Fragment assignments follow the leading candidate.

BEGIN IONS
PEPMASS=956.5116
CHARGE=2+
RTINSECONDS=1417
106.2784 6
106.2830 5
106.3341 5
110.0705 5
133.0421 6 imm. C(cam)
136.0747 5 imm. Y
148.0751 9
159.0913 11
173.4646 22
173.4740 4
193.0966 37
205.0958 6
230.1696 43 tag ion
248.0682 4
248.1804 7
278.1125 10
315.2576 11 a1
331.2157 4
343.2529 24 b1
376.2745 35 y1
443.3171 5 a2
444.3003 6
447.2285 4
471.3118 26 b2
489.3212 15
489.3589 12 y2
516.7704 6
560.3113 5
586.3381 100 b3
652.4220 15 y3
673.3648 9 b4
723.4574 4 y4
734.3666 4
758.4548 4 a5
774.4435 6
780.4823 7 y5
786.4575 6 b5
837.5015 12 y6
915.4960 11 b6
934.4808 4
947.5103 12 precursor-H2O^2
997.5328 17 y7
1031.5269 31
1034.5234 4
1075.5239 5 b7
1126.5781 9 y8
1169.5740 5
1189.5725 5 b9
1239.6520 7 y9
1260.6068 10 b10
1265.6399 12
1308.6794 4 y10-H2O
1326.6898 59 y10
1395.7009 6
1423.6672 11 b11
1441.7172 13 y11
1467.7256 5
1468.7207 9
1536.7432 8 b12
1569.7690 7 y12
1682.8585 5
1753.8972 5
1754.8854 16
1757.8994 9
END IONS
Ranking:
1. [TMT6plex]-LQN[Deamidated]SLEC[Carbamidomethyl]GGAYLK[TMT6plex], 0.99
PTMs: a TMT 6/10/11-plex tag on the N-terminus, deamidation on N3, carbamidomethylation on C7 and a TMT 6/10/11-plex tag on K13
Elemental formula: C78[13C]8H140N18[15N]2O26S
Mass error: -4.8 ppm
Bonds covered: 12 of 12
Protein: Calnexin-like protein (CTHT_0053590, G0SBH4)
Residues: 147-159
Species: Chaetomium thermophilum
Measured neutral mass: 1911.009 Da

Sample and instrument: Organism: Thermochaetoides thermophila. The sample: strain: CGMCC 3.17990; material: mycelium; medium: CCM medium; time: 3 days growth; temperature: 30, 50 and 55 °C mixed in one TMT set; fraction: 1. Digest: trypsin. Fragmentation was carried out by HCD, with Q Exactive Plus as the instrument.